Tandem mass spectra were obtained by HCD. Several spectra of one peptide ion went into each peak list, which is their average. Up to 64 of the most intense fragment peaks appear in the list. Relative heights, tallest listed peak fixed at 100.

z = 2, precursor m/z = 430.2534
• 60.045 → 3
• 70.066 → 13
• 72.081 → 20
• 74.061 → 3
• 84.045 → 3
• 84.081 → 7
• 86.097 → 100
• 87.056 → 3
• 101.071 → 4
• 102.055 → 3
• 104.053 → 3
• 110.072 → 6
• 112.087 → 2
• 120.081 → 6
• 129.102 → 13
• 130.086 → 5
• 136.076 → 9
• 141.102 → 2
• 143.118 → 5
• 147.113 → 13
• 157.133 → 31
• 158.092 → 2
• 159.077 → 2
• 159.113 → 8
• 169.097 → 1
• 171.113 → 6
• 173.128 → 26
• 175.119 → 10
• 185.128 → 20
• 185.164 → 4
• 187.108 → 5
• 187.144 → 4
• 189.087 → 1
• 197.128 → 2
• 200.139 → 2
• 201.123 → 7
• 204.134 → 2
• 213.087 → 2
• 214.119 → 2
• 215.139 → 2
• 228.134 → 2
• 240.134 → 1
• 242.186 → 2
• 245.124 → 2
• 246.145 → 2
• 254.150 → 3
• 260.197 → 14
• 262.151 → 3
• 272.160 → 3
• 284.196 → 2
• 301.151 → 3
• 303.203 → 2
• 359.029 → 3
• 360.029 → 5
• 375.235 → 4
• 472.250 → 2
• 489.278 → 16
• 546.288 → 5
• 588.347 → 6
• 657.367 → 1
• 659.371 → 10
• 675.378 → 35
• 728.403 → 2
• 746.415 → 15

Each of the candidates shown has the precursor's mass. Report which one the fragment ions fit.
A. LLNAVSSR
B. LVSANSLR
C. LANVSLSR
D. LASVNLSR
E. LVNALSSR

Candidate D, LASVNLSR. For the b and y ions, the match counts are 3 for A, 4 for B, 6 for C, 9 for D and 3 for E.

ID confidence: high, 99%
Fragment assignments:
86.097: immonium L/I
675.378: y6
157.133: a2
173.128: int(LS-CO)
185.128: b2
72.081: immonium V
489.278: y4
746.415: y7
175.119: y1
159.113: int(SV-CO)
201.123: int(LS)
588.347: y5
187.108: int(SV)
375.235: y3
254.150: b3-H2O
301.151: int(SVN)
262.151: y2
272.160: b3
60.045: immonium S
87.056: immonium N
728.403: y7-H2O
472.250: y4-NH3
228.134: int(NL)
200.139: int(NL-CO)
159.077: int(AS)
245.124: y2-NH3
158.092: y1-NH3
112.087: immonium R-NH3
214.119: int(VN)
657.367: y6-H2O
169.097: int(SV-H2O)